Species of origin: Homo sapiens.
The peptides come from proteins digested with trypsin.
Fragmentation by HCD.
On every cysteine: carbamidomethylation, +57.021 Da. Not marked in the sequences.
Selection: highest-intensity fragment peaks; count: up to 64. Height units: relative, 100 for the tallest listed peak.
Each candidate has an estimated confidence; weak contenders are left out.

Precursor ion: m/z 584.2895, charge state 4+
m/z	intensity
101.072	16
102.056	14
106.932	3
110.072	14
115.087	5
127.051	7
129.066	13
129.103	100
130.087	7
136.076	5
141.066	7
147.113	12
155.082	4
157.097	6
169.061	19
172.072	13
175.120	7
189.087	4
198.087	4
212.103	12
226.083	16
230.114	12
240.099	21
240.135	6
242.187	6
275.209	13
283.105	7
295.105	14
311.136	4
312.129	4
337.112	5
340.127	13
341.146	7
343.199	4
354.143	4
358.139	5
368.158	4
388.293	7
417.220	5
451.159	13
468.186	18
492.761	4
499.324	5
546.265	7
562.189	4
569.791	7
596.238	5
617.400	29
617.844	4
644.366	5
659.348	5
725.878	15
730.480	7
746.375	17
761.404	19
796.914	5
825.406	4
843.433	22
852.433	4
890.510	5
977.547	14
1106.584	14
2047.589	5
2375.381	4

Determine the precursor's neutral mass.
Multiplying (m/z − 1.00728) by 4 gives a neutral mass of 2333.129 Da.

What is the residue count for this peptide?
Its length is 21 residues.

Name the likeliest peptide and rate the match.
  EGGNQQQAASEKESCITQLKK 99%

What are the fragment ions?
147.11 y1+, 275.21 y2+, 388.29 y3+, 617.40 y5+, 730.48 y6+, 890.51 y7+, 977.55 y8+, 1106.58 y9+, 617.84 y10++, 725.88 y12++, 761.40 y13++, 796.91 y14++, 358.14 b4+, 129.10 y1-H2O+, 130.09 y1-NH3+, 499.32 y4-NH3+, 852.43 y15-NH3++, 169.06 b2-H2O+, 226.08 b3-H2O+, 340.13 b4-H2O+, 468.19 b5-H2O+, 596.24 b6-H2O+, 102.06 a1+, 212.10 int(AAS-H2O), 230.11 int(AAS), 343.20 int(ITQ), 101.07 Imm-Q

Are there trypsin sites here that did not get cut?
2 missed, following K12 and K20.

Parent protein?
Golgin subfamily A member 4 (GOLGA4, Q13439), residues 1326 to 1346.